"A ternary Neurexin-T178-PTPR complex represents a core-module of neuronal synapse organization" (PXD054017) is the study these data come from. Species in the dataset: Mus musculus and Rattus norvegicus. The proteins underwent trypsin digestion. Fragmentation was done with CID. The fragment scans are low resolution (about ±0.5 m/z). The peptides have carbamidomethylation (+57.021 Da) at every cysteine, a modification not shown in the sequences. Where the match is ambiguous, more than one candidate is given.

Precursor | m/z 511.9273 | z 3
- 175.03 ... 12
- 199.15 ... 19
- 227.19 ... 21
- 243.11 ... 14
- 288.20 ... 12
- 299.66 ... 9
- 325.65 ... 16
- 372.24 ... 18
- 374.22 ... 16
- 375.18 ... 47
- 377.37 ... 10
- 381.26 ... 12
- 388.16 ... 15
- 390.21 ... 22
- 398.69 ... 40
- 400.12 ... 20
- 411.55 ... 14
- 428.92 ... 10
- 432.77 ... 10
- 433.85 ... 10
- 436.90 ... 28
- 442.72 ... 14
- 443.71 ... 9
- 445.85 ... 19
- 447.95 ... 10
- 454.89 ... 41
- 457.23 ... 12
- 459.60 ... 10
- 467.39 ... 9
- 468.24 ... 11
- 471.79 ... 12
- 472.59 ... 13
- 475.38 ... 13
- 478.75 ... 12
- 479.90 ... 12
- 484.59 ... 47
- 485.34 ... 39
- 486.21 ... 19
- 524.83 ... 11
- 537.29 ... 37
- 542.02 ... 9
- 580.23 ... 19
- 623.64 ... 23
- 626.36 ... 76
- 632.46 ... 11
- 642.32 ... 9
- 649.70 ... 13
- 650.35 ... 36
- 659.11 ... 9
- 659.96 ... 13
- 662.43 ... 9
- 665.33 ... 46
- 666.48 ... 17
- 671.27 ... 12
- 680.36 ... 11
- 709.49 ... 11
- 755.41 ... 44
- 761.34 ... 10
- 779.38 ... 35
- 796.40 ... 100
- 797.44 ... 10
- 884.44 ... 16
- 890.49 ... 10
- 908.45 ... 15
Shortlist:
1) NRELLEEM[+15.9949]QSLR | 99%
Calculated mass: 1532.7617 Da; Error: -1.1 ppm; Bonds covered: 8 of 11; From protein: Serine/threonine-protein kinase MRCK beta (Cdc42bpb, Q7TT50); Species: Mus musculus; Measured neutral mass: 1532.760 Da; Stretches of unproven order: N1-R2, M8-Q9
Assignments:
ion	m/z
b5	626.36
y3	375.18
b6	755.41
y7++	454.89
y5	650.35
y6	779.38
y6++	390.21
b3	400.12
b9++	580.23
a3	372.24
b7	884.44
y7	908.45
a2	243.11
b7++	442.72
y1	175.03
y2	288.20
y10++	632.46
b11++	680.36
b7-H2O++	433.85